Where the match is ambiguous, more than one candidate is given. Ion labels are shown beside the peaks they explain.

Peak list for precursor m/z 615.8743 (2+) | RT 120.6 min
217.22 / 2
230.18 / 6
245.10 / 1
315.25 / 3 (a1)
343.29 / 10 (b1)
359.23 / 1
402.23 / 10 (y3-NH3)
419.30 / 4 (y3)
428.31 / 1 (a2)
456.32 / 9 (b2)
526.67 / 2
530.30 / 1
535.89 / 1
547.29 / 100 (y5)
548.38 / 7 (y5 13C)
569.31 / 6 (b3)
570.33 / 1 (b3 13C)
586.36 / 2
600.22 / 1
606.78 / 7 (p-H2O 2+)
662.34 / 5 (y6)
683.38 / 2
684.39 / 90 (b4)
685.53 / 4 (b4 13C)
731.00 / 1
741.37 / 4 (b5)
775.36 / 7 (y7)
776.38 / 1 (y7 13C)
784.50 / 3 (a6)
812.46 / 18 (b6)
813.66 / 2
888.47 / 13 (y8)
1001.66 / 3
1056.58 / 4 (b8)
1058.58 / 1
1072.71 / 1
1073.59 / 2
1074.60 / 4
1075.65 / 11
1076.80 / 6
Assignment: [TMT6plex]-LLLDGAPFR, 0.99
Chemical formula: C55[13C]4H96N13[15N]O14 | Calculated monoisotopic mass: 1229.7335 Da | Precursor error: +0.4 ppm | Bonds covered: 7 of 8 | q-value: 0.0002 | Species: Paratrimastix pyriformis

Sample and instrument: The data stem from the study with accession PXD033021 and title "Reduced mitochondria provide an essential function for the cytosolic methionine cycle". Biological source: Paratrimastix pyriformis. The sample: material: cells; tmt channels: differential centrifugation subcellular fractions (LOPIT). Enzyme: trypsin. How were the spectra acquired? On Orbitrap Fusion, using CID. MS2 resolution: low (0.5 m/z tolerance).